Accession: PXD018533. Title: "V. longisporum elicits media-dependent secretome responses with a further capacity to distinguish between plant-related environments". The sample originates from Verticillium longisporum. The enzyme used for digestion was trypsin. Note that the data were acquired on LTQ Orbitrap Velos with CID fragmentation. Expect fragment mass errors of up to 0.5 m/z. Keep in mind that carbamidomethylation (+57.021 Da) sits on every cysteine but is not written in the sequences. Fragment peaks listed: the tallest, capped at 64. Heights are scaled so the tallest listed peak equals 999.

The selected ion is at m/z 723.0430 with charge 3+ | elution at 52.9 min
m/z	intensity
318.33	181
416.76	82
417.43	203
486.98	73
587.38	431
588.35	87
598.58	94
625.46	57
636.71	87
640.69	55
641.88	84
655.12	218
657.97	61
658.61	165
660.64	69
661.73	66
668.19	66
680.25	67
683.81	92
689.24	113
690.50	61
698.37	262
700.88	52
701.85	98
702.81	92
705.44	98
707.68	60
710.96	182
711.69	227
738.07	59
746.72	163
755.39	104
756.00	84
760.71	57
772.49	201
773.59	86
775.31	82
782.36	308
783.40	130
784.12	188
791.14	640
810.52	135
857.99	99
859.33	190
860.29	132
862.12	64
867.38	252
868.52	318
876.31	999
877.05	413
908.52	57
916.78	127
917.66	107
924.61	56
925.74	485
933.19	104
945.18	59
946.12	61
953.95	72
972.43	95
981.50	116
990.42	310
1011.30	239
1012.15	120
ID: STNIWIDHLDLSNAGIVGNK [99%]
Chemical formula: C95H151N27O31; Calculated mass: 2166.1069 Da; Precursor mass error: +0.1 ppm; Share of listed intensity explained: 52%; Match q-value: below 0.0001; Observed mass: 2166.107 Da; Residues whose order the peaks leave open: S1-T2, I4-D10, G15-I16
Peaks accounted for: 318.33 is y3, 417.43 is y4, 486.98 is y10^2, 587.38 is y6, 588.35 is y6+i, 598.58 is b10^2, 655.12 is b11^2, 658.61 is y7, 698.37 is b12^2 or b6-NH3, 755.39 is b13^2 or y8-NH3, 772.49 is y8, 773.59 is y8+i, 791.14 is b14^2, 810.52 is b15-H2O^2, 876.31 is b16^2, 916.78 is b17-H2O^2, 925.74 is b17^2, 933.19 is y17^2, 945.18 is b18-H2O^2, 953.95 is b18^2, 990.42 is y18^2, 1011.30 is b19^2